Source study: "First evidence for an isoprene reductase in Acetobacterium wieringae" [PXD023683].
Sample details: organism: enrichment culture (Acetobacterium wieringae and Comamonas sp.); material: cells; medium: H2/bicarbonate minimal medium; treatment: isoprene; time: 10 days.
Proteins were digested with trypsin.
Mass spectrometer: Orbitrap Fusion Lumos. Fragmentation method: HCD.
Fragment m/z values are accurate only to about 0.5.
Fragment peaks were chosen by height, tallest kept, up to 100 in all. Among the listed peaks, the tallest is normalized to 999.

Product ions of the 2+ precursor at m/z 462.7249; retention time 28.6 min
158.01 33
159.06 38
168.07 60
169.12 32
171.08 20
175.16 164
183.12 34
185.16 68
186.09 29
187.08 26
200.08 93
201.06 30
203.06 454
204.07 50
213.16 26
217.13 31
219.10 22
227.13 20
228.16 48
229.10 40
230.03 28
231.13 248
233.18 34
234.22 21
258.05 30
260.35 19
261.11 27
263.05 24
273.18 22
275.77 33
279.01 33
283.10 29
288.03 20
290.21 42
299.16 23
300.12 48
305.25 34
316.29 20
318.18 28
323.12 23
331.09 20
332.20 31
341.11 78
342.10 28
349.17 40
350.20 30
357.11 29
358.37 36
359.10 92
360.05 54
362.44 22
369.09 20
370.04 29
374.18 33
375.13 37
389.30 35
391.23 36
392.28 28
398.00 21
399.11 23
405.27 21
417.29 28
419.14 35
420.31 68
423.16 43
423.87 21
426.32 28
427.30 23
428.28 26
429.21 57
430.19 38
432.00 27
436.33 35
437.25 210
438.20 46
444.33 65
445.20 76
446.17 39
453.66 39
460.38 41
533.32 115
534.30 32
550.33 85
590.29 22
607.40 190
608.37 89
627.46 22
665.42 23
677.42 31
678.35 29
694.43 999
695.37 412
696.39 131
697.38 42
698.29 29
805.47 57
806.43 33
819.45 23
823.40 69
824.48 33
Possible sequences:
- TESGIFDR (confidence 0.99)
Modified residues: none
Molecular formula: C39H61N11O15
Calculated monoisotopic mass: 923.4349 Da
Share of listed intensity explained: 53%
Bond coverage: 6 of 7
Peaks accounted for:
175.16  y1
437.25  y3
550.33  y4
607.40  y5
694.43  y6
823.40  y7
231.13  b2
318.18  b3
375.13  b4
273.18  y2-NH3
533.32  y4-NH3
590.29  y5-NH3
213.16  b2-H2O
300.12  b3-H2O
203.06  a2
438.20  y3 isotope
534.30  y4-NH3 isotope
608.37  y5 isotope
695.37  y6 isotope
824.48  y7 isotope